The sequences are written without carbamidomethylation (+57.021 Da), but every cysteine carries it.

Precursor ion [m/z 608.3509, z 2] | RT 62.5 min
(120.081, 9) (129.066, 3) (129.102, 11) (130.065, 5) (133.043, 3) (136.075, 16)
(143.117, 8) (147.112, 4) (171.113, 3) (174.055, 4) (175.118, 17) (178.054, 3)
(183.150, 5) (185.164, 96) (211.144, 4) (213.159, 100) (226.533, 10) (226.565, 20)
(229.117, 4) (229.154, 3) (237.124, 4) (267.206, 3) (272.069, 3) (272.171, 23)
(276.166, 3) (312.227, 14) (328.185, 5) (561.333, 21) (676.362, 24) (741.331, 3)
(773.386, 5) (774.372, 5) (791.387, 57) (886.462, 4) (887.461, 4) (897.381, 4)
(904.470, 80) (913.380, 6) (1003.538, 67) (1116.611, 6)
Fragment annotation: y(1)+ = 175.118 | a(2)+ = 185.164 | b(2)+ = 213.159 | int(ID) = 229.117 | y(2)+ = 276.166 | b(3)+ = 312.227 | int(VID) = 328.185 | y(5)+ = 561.333 | y(6)+ = 676.362 | y(7)+ = 791.387 | y(8)-H2O+ = 886.462 | y(8)-H2O+ isotope = 887.461 | y(8)+ = 904.470 | y(9)+ = 1003.538 | y(10)+ = 1116.611
Best candidate: VLVIDDSVVTR (high, 99%)
Chemical formula: C53H94N14O18
Calculated monoisotopic mass: 1214.6871 Da
Precursor mass error: +0.2 ppm
Explained intensity: 75%
Bond coverage: 8 of 10
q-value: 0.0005
Measured neutral mass: 1214.687 Da
Order taken from the database: S7-V9

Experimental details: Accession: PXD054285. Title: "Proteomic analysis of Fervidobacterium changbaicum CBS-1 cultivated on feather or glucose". The sample was sourced from Fervidobacterium changbaicum. Digest: trypsin. The peptides were measured on Orbitrap Exploris 480.